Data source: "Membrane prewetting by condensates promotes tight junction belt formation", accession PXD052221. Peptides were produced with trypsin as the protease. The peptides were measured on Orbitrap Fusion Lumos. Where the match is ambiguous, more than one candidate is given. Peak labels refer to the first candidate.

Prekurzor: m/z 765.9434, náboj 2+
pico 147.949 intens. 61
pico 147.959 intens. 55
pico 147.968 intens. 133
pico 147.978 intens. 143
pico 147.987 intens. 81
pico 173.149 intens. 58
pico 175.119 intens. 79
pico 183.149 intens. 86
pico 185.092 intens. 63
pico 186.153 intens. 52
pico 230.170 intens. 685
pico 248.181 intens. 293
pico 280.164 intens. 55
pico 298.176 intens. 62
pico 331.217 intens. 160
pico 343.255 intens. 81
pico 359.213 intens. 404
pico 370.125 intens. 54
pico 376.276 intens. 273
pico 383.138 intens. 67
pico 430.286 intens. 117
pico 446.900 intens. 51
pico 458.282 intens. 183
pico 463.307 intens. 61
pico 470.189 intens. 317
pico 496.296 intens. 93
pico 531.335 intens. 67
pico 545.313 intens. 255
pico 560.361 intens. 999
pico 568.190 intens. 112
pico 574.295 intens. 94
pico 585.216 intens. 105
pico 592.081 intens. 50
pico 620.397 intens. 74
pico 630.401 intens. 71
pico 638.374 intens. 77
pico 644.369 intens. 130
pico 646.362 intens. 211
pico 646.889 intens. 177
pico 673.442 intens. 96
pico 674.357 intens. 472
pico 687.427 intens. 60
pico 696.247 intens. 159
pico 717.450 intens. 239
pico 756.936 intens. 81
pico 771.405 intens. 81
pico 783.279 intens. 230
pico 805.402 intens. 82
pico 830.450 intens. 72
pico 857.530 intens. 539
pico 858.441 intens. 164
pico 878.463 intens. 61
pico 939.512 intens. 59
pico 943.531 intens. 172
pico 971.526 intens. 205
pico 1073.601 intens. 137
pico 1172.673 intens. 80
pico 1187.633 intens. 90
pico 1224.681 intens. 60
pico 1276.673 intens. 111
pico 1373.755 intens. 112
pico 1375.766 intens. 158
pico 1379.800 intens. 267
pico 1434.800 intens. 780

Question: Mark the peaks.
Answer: int(PS) = 185.09, whole tag = 230.17, int(PSL-H2O) = 280.16, int(PSL) = 298.18, a1 = 331.22, b1 = 359.21, y1 = 376.28, a2 = 430.29, b2 = 458.28, y2 = 463.31, b3 = 545.31, y3 = 560.36, a4 = 646.36, y4 = 673.44, b4 = 674.36, p-H2O^2 = 756.94, b5 = 771.41, a6 = 830.45, y6 = 857.53, b6 = 858.44, a7 = 943.53, b7 = 971.53, y8 = 1073.60, y9 = 1172.67

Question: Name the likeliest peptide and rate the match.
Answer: [TMT6plex]-EVSEPSLPSK[TMT6plex], probability 99%

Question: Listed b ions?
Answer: b1, b2, b3, b4, b5, b6 and b7.

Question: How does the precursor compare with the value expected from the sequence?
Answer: Theoretical m/z = 765.9426, thus error = +1.0 ppm.

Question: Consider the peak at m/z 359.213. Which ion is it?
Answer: The peak at m/z 359.213 is b1: the first residue (E), charge 1+.

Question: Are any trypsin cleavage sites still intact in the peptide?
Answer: No.